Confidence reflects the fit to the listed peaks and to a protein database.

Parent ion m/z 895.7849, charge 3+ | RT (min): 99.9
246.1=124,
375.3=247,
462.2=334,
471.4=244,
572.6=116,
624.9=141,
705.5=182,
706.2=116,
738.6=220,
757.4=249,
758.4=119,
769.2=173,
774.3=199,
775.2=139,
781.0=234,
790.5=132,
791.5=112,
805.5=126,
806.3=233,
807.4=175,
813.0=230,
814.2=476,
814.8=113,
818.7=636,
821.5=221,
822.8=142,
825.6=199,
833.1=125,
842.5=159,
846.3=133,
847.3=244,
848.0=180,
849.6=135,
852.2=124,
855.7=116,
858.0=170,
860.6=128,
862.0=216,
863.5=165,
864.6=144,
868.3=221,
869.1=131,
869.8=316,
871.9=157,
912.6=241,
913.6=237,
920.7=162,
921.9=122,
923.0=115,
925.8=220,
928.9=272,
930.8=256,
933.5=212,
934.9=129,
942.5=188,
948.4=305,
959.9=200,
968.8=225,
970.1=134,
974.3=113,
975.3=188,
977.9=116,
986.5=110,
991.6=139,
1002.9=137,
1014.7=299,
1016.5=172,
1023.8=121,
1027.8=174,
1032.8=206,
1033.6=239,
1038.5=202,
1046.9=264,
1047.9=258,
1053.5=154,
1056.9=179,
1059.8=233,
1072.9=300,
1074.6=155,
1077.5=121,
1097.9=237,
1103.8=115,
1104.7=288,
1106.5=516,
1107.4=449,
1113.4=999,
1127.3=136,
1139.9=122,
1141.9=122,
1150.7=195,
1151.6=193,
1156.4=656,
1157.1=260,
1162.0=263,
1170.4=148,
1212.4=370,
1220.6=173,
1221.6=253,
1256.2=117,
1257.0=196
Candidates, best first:
  [Carbamidomethyl]-GQFQGRPVSVWDVLFSSYLSEAR - 0.70
  none of these - 0.30
Identified fragments: y2 (246.1); y3 (375.3); y4 (462.2); y6 (738.6); b13^2 (757.4); b14^2 (814.2); y7 (825.6); y8 (912.6); b9 (1014.7); b20^2 (1156.4); b21^2 (1220.6); b22^2 (1256.2)

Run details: Organism: Homo sapiens. Recorded for this sample: strain: 38HK (HPV38 E6/E7-transformed keratinocytes); material: nuclear protein extract; extract: tandem affinity purification (IgG then calmodulin). The peptides result from digestion with trypsin. The instrument in this experiment was LTQ Orbitrap Elite; ions were fragmented by CID. Fragment tolerance: 0.5 m/z.